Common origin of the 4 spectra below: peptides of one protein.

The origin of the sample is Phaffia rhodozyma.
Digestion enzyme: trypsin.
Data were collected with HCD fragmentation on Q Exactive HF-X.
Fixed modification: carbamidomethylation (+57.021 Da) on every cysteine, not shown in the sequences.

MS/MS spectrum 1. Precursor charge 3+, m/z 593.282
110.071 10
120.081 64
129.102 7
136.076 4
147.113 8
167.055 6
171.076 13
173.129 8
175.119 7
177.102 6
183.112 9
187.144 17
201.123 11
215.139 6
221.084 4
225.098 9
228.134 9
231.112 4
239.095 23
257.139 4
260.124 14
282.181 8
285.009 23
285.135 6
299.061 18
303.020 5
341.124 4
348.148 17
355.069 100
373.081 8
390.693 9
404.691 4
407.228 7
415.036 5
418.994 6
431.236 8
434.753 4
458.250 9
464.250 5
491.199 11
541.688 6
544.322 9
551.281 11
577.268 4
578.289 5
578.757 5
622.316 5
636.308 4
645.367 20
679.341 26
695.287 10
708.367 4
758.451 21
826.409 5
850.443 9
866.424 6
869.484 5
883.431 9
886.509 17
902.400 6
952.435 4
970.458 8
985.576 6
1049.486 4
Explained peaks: y1 = 147.113, y3 = 407.228, y4 = 464.250, y5 = 551.281, y6 = 622.316, y7 = 679.341, y8 = 826.409, y9 = 883.431, y10 = 970.458, b2 = 225.098, b4 = 491.199, b6 = 695.287, b6^2+ = 348.148, b7^2+ = 404.691, b9 = 952.435, b11^2+ = 578.757, y1-H2O = 129.102, imm. H = 110.071, imm. F = 120.081, imm. Y = 136.076
Match: SHEHFGLSGFGASGPYK
Certainty: 99%

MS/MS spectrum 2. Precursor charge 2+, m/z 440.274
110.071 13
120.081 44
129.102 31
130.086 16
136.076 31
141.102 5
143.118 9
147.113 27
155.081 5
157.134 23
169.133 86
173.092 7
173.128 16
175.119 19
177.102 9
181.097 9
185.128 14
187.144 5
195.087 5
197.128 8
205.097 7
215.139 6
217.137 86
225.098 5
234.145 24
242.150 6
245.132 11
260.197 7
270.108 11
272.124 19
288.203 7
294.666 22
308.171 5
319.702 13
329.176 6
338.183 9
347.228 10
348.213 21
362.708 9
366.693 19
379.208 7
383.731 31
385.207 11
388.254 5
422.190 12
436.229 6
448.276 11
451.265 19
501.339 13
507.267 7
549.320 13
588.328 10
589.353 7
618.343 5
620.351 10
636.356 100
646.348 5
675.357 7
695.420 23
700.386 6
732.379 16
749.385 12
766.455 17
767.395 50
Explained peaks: y1 = 147.113, y2 = 260.197, y3 = 388.254, y4 = 501.339, y5^2+ = 319.702, y6 = 695.420, y6^2+ = 348.213, y7 = 766.455, y7^2+ = 383.731, b2 = 185.128, b3 = 242.150, b4 = 379.208, b6 = 620.351, y1-H2O = 129.102, y1-NH3 = 130.086, a2 = 157.134, internal GHL = 308.171, internal GHLQ = 436.229, imm. H = 110.071
Match: LAGHLQLK
Certainty: 99%

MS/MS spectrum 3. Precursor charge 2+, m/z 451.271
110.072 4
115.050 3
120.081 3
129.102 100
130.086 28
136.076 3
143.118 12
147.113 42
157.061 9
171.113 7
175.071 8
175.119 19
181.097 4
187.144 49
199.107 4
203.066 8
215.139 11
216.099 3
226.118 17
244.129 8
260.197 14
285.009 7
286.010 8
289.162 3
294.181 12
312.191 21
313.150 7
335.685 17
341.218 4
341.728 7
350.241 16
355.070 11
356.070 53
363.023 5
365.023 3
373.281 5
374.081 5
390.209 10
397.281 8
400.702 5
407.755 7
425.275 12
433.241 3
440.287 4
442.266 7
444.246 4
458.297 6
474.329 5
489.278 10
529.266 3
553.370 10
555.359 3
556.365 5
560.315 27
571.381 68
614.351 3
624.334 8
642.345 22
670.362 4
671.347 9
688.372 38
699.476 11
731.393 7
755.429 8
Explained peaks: y1 = 147.113, y2 = 260.197, y3 = 373.281, y4 = 474.329, y5 = 571.381, y6 = 699.476, y6^2+ = 350.241, y7^2+ = 407.755, b2 = 203.066, b5 = 529.266, b6 = 642.345, b7 = 755.429, y1-H2O = 129.102, y1-NH3 = 130.086, y5-H2O = 553.370, y6-NH3^2+ = 341.728, b3-H2O = 313.150, b6-H2O = 624.334, a2 = 175.071, a6 = 614.351, precursor-H2O^2+ = 442.266, internal PTL-H2O = 294.181, internal PTL = 312.191, internal PTLI = 425.275, internal KPTL = 440.287
Match: SDKPTLIK
Certainty: 99%

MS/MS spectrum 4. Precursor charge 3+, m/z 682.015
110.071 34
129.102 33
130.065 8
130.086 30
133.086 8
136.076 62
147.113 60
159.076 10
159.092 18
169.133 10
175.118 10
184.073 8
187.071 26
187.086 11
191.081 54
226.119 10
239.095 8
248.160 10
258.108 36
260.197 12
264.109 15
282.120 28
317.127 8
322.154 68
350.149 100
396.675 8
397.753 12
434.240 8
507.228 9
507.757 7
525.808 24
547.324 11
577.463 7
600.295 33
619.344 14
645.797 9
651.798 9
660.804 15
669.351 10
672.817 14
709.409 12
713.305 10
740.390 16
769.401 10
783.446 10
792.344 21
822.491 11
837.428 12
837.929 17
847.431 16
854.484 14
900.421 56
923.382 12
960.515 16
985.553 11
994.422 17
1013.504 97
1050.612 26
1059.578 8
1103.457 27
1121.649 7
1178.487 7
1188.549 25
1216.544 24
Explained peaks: y1 = 147.113, y2 = 248.160, y3 = 434.240, y4 = 547.324, y6 = 783.446, y7 = 854.484, y9 = 1050.612, y9^2+ = 525.808, y10 = 1121.649, y14^2+ = 769.401, b3 = 282.120, b6 = 507.228, b9 = 792.344, b9^2+ = 396.675, b10 = 923.382, b11 = 994.422, y1-H2O = 129.102, y1-NH3 = 130.086, b3-H2O = 264.109, internal PGA = 226.119, imm. H = 110.071, imm. W = 159.092
Match: SGHPGAPMGMAPVAHVLWTK
Certainty: 99%

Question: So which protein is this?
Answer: Transketolase (A0A0F7SRS6).

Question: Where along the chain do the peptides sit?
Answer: SGHPGAPMGMAPVAHVLWTK (27-46), LAGHLQLK (172-179), SDKPTLIK (238-245), SHEHFGLSGFGASGPYK (625-641).

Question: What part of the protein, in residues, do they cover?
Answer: 8% (53 of 686 residues).